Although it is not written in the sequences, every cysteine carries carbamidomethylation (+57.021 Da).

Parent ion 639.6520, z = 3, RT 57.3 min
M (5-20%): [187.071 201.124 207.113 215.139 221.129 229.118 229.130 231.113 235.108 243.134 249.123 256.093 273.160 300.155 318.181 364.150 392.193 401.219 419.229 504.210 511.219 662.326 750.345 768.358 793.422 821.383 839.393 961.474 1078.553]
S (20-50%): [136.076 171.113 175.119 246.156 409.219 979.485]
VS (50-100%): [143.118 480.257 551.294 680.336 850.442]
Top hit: AVFTFDSAVEGLEAAYAR [very strong, 99%]
Mods: none; Formula: C87H129N21O28; Theoretical neutral mass: 1915.9316 Da; Error: +1.3 ppm; Intensity explained: 98%; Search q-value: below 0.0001; Source protein: 2,3-bisphosphoglycerate-independent phosphoglycerate mutase (gpmI, B6EHF5); Organism: Aliivibrio salmonicida; Order taken from the database: A1-V2, F5-S7
Fragment matches: {"y1 +R": 175.119, "y2 +A": 246.156, "y3 +Y": 409.219, "y4 +A": 480.257, "y5 +A": 551.294, "y6 +E": 680.336, "y7 +L": 793.422, "y8 +G": 850.442, "y9 +E": 979.485, "y10 +V": 1078.553, "b2 +AV": 171.113, "b3 +F": 318.181, "b4 +T": 419.229, "b7 +FDS": 768.358, "b8 +A": 839.393, "y2-NH3": 229.130, "y3-NH3": 392.193, "y6-H2O": 662.326, "y9-H2O": 961.474, "b4-H2O": 401.219, "b7-H2O": 750.345, "b8-H2O": 821.383, "a2": 143.118, "internal-EG": 187.071, "internal-VE-CO": 201.124, "internal-AY-CO": 207.113, "internal-LE-CO": 215.139, "internal-FT-CO": 221.129, "internal-VE": 229.118, "internal-FT-H2O": 231.113, "internal-AY": 235.108, "internal-LE": 243.134, "internal-FT": 249.123, "internal-AVE": 300.155, "internal-TFD": 364.150, "internal-FTFD": 511.219, "imm(Y)": 136.076}

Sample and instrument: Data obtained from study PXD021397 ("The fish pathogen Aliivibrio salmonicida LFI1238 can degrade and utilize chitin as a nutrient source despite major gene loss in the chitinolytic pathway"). The biological material was derived from Aliivibrio salmonicida LFI1238. The sample: strain: LFI1238; medium: minimal medium with 1% beta-chitin as sole carbon source; time: mid-exponential phase. The peptides result from digestion with trypsin. Instrument: Q Exactive; fragmentation: HCD.